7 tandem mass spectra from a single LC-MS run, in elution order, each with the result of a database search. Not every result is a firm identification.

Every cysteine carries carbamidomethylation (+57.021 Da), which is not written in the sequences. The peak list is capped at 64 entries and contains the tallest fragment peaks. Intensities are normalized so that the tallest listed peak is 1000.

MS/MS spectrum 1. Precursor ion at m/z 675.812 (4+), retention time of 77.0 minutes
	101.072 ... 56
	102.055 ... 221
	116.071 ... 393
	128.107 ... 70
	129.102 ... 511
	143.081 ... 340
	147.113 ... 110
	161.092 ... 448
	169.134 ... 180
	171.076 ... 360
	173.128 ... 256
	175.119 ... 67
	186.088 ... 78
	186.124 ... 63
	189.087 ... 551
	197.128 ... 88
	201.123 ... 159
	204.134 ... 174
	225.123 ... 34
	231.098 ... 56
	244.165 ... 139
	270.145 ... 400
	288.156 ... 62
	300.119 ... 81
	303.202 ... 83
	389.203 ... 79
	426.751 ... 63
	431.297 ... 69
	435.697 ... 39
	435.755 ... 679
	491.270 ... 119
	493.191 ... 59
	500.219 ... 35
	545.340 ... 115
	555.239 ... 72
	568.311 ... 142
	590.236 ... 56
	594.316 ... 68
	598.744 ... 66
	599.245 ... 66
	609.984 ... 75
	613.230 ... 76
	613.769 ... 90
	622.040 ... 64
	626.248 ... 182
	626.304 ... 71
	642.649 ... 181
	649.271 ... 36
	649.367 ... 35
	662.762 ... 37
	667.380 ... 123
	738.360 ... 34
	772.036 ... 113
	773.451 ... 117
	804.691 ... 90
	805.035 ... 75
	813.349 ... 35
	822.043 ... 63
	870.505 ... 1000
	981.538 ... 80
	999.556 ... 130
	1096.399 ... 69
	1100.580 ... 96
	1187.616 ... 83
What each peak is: 101.072 Imm-Q, 102.055 Imm-E, 129.102 y1-H2O, 147.113 y1, 161.092 a2, 169.134 internal-PV-CO, 171.076 b2-H2O, 173.128 internal-TV-CO, 186.088 internal-GQ, 186.124 y2-H2O, 189.087 b2, 197.128 internal-PV, 201.123 internal-TV, 204.134 y2, 231.098 internal-TE, 270.145 b3-H2O, 288.156 b3, 303.202 y3, 389.203 b4, 426.751 y8-H2O 2+, 431.297 y4, 435.755 y8 2+, 491.270 y9-H2O 2+, 545.340 y5, 568.311 internal-PVENK, 594.316 y11 2+, 667.380 internal-PVENKV, 773.451 y7, 804.691 y22 3+, 870.505 y8, 981.538 y9-H2O, 1187.616 y11
Best candidate: STVTGERQS(ph)GDGQESTEPVENKVGK isolated at M+1, fairly high
Source protein: Protein CASC3 (CASC3, O15234)

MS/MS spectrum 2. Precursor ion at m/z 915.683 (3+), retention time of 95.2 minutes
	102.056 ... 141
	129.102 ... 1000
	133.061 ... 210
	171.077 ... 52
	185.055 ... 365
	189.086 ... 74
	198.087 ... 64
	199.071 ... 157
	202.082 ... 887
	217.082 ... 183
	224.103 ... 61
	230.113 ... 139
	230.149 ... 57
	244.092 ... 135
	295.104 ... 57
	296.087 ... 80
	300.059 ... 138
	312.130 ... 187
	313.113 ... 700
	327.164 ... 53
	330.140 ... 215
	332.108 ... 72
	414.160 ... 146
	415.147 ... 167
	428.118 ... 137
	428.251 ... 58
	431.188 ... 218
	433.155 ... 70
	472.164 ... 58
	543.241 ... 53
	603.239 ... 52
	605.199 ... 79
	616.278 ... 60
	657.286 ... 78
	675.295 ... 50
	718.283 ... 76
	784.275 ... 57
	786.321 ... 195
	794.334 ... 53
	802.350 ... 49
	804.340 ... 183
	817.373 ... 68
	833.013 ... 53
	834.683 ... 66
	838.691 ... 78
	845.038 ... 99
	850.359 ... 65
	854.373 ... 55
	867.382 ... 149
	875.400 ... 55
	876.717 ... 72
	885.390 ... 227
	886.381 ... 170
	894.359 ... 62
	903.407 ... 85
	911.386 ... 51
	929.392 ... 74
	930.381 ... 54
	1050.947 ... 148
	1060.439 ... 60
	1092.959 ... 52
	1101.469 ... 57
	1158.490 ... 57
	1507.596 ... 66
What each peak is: 102.056 a1, 133.061 y1, 189.086 a2, 199.071 b2-H2O, 202.082 y2-H3PO4, 217.082 b2, 230.113 internal-TQ, 230.149 internal-TK, 244.092 internal-NE, 300.059 y2, 330.140 y3-H3PO4, 332.108 b3, 415.147 b4-H2O, 428.118 y3, 431.188 y4-H3PO4, 433.155 b4, 543.241 b5-H2O, 603.239 y6-H3PO4, 657.286 b6-H2O, 675.295 b6, 786.321 b7-H2O, 804.340 b7, 885.390 b8-H2O, 886.381 b8-NH3, 903.407 b8
Best candidate: ESDTKNEVN(deam)GT(ph)SEDIKSEGDTQS(ph)N, medium; or ESDTKNEVNGTSEDIKS(ph)EGDTQS(ph)N isolated at M+1, very low; or ESDTKNEVNGTS(ph)EDIKSEGDTQS(ph)N isolated at M+1, very low
Source protein: Luc7-like protein 3 (LUC7L3, O95232)

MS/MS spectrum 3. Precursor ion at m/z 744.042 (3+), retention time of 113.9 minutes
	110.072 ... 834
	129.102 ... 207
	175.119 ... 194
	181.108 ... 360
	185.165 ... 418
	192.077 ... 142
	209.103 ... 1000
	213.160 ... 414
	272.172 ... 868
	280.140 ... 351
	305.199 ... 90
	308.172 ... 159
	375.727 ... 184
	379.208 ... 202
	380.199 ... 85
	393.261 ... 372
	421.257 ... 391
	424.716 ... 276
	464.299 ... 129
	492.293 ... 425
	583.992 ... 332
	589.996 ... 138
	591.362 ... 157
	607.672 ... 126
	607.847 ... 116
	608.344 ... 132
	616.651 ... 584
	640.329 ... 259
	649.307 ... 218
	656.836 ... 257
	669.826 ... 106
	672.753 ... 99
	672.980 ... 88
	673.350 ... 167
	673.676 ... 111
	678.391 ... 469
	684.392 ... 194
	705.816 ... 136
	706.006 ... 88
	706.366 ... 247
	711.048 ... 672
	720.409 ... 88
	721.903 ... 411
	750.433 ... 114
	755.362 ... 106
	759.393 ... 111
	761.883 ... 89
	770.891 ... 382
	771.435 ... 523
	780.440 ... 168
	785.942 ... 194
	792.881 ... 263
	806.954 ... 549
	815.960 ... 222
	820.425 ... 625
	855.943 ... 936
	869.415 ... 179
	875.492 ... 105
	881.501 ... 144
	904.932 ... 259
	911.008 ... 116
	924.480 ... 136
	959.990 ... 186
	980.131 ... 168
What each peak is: 110.072 Imm-H, 175.119 y1, 181.108 internal-AH-CO, 185.165 a2, 209.103 internal-AH, 213.160 b2, 272.172 y2, 280.140 internal-AHA, 308.172 internal-VAH, 375.727 y6-H3PO4 2+, 379.208 internal-VAHA, 393.261 a4, 421.257 b4, 424.716 y6 2+, 464.299 a5, 492.293 b5, 591.362 b6, 607.847 b12 2+, 608.344 b12 2+ isotope, 649.307 y16 3+, 656.836 y11-H3PO4 2+, 706.366 y12-H3PO4 2+, 711.048 p-H3PO4 3+, 720.409 b7, 755.362 y12 2+, 770.891 y13-H3PO4 2+, 820.425 y14-H3PO4 2+, 855.943 y15-H3PO4 2+, 869.415 y14 2+, 904.932 y15 2+, 924.480 y16-H3PO4 2+, 959.990 y17-H3PO4 2+
Best candidate: IVAHAVEVPAVQS(ph)PRRS(ph)PR isolated at M+1, high
Source protein: Sororin (CDCA5, Q96FF9)

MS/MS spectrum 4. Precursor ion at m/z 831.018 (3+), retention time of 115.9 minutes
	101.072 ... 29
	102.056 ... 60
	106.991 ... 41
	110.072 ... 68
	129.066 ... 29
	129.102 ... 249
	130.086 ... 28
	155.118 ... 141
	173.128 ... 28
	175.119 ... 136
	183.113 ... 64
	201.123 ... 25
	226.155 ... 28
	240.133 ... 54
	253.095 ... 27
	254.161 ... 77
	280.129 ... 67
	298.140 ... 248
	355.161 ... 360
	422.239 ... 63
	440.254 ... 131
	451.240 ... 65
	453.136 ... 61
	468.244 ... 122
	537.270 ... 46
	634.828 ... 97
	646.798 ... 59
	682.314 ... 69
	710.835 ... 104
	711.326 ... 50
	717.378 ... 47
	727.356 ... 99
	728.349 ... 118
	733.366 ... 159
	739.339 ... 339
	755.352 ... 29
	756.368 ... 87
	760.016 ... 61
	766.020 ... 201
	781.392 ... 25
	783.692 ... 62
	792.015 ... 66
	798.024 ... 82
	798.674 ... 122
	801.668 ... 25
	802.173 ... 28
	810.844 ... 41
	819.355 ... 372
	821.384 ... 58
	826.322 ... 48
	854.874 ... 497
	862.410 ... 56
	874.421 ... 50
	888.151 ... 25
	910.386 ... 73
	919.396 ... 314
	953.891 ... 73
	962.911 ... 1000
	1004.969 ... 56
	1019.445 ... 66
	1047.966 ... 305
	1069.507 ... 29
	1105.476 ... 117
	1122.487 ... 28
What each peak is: 101.072 internal-GA-CO, 102.056 Imm-E, 129.066 internal-GA, 173.128 internal-LS-CO, 175.119 y1, 183.113 b2-H3PO4, 201.123 internal-LS, 253.095 a2, 298.140 b3-H3PO4, 355.161 b4-H3PO4, 453.136 b4, 468.244 b5-H3PO4, 646.798 y15 2+, 682.314 y16 2+, 710.835 y17 2+, 717.378 y8, 739.339 y18 2+, 755.352 b8-H3PO4, 798.024 p-H3PO4 3+, 810.844 y19-NH3 2+, 819.355 y19 2+, 854.874 y20 2+, 910.386 y21-H2O 2+, 919.396 y21 2+, 962.911 y22 2+, 1019.445 y23 2+, 1047.966 y24 2+, 1105.476 y25 2+
Best candidate: S(ph)LDGLSEACGGAGSSGSAESGAGGGRR isolated at M+1, high
Source protein: BLOC-1-related complex subunit 6 (BORCS6, Q96GS4)

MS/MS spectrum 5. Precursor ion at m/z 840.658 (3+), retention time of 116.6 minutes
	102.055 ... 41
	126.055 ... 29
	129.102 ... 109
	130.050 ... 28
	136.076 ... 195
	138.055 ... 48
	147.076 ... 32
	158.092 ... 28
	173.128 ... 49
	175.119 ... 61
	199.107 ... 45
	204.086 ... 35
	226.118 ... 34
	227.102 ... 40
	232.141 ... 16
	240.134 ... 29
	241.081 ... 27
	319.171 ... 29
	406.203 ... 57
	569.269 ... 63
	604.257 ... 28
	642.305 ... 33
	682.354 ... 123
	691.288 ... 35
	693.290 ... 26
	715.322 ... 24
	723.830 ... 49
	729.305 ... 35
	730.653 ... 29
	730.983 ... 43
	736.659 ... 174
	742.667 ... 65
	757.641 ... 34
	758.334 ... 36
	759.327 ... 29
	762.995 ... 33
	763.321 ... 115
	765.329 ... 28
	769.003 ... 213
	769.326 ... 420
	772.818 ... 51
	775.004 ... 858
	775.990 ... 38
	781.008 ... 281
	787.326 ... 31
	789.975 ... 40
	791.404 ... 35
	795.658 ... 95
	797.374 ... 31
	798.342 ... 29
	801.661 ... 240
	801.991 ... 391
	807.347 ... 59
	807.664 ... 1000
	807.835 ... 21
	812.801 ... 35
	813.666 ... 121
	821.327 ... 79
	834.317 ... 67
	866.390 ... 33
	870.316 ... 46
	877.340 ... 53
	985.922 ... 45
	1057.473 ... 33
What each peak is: 136.076 Imm-Y, 158.092 y1-NH3, 175.119 y1, 232.141 y2, 319.171 y3, 406.203 y4, 569.269 y5, 604.257 y10 2+, 642.305 y12-H3PO4 2+, 682.354 y6, 691.288 y12 2+, 693.290 b7, 723.830 y13-H3PO4 2+, 729.305 b14-H3PO4 2+, 772.818 y13 2+, 797.374 y7, 807.664 p-H3PO4 3+, 812.801 b15-H3PO4 2+, 834.317 p-H2O 3+, 866.390 y8-H3PO4, 870.316 b16-H3PO4 2+, 877.340 b9-H3PO4
Best candidate: DGYGGSRDS(ph)YSSSRS(ph)DLYSSGR isolated at M+1, medium; or DGYGGSRDS(ph)YSSS(ph)RSDLYSSGR isolated at M+1, very low; or DGYGGS(ph)RDSYSSSRS(ph)DLYSSGR isolated at M+1, very low
Localization is not certain.
Source protein: RNA-binding motif protein, X chromosome (RBMX, P38159)

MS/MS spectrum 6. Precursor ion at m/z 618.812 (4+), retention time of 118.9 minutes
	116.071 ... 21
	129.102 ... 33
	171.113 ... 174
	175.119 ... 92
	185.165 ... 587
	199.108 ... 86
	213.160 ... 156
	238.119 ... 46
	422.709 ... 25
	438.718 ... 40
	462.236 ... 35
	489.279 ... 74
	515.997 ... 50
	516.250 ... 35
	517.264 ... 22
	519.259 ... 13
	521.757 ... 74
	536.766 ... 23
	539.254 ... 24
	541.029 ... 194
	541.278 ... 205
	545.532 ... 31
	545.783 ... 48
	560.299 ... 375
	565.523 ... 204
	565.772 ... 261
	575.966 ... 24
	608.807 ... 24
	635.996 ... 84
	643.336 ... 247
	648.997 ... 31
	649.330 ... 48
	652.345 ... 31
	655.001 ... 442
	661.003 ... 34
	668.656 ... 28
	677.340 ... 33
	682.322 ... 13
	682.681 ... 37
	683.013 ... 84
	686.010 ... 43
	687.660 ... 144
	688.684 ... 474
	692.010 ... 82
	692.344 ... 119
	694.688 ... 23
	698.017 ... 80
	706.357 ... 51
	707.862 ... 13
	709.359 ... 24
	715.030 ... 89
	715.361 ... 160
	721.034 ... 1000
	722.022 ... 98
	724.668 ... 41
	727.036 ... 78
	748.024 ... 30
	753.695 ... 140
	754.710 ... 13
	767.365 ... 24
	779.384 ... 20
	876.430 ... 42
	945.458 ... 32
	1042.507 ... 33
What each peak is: 175.119 y1, 185.165 a2, 213.160 b2, 462.236 y7 2+, 489.279 y4, 560.299 y9 2+, 565.523 y19 4+, 565.772 y19 4+ isotope, 643.336 y11-H3PO4 2+, 668.656 y16 3+, 687.660 y17 3+, 707.862 y12-H3PO4 2+, 753.695 y19 3+, 767.365 y6
Best candidate: LVPTGPTHREPS(ph)PVRYDNLSR isolated at M+1, fairly high
Source protein: Palmitoyltransferase ZDHHC5 (ZDHHC5, Q9C0B5)

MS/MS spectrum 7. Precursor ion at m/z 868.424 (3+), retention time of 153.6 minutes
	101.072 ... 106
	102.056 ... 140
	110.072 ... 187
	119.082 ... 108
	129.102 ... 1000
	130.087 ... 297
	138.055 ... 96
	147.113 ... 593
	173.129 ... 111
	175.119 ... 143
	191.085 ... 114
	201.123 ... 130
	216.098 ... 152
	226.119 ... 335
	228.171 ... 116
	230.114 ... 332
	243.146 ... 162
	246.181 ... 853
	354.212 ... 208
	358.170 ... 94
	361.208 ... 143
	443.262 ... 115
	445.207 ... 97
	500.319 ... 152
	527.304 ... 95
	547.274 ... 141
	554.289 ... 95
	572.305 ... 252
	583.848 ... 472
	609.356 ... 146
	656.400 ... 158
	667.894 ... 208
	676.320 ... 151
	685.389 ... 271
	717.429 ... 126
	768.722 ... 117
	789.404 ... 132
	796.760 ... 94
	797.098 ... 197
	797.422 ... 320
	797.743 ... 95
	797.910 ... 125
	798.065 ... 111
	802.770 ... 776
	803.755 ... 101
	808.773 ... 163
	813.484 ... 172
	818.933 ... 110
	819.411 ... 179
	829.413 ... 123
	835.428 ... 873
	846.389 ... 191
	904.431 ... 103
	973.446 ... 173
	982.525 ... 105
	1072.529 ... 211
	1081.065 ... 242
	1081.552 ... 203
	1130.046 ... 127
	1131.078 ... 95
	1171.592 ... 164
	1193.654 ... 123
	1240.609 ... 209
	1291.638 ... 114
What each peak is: 101.072 Imm-Q, 102.056 Imm-E, 129.102 y1-H2O, 130.087 y1-NH3, 147.113 y1, 173.129 a2, 201.123 b2, 226.119 internal-PQ, 228.171 y2-H2O, 243.146 internal-NK, 246.181 y2, 354.212 internal-KPQ, 361.208 y3, 443.262 b4, 547.274 y5, 554.289 b5-H2O, 572.305 b5, 583.848 b10 2+, 667.894 b12-H3PO4 2+, 676.320 y6, 685.389 b6, 717.429 b13-H3PO4 2+, 789.404 y7, 813.484 b7, 835.428 p-H3PO4 3+, 846.389 y15-H3PO4 2+, 904.431 y8, 973.446 y9-H3PO4, 1072.529 y10-H3PO4, 1130.046 b20-H3PO4 2+, 1171.592 y11-H3PO4
Best candidate: LSNKELKPQKS(ph)VVS(ph)DLEADDVK isolated at M+1, high
Source protein: DNA topoisomerase 2-alpha (TOP2A, P11388)

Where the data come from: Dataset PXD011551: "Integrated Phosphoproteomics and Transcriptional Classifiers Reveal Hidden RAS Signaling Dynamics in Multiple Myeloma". The biological source of the sample is Homo sapiens. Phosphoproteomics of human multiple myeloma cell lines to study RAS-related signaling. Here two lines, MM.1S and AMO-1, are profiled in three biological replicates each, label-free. The sample: health: multiple myeloma; strain: MM.1S; extract: phosphopeptide enrichment (Fe3+-IMAC). The peptides result from digestion with trypsin. Spectra were acquired by HCD fragmentation; the instrument was Q Exactive Plus.